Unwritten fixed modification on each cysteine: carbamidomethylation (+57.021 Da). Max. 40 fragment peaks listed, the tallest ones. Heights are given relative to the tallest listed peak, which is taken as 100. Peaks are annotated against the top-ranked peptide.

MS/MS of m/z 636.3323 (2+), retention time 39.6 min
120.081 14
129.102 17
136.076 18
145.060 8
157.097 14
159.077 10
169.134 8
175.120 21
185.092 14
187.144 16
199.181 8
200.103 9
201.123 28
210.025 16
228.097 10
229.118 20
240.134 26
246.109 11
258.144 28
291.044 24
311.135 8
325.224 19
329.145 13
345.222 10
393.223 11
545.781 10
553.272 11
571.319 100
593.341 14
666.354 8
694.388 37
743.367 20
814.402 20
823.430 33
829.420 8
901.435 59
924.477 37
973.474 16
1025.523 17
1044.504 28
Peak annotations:
129.102  a2
157.097  b2
175.120  y1
240.134  b3-H2O
258.144  b3
345.222  y3
571.319  y5
743.367  y7
814.402  y8
901.435  y9
Top hit: VGTISAGDPEIGR, confident
Calculated monoisotopic mass: 1270.6517 Da
Mass error: -1.3 ppm
Share of listed intensity explained: 40%
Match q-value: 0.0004
Order not fixed by the main ion series: V1-G2, G7-D8, P9-E10, I11-G12
Further peaks fit a co-eluting peptide: SGTTTETSLAFR (2+), giving b2 145.060, b3 246.109, y3 393.223, y5 593.341, y6 694.388, y7 823.430, y8 924.477, y9 1025.523

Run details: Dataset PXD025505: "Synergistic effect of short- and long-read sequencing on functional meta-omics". Recorded for this sample: organism: human gut metagenome; material: feces; clinical group: healthy; extract: protein fraction from sequential DNA/RNA/protein extraction, in-gel tryptic digest. Digested with trypsin. The experiment used Q Exactive HF as its mass spectrometer.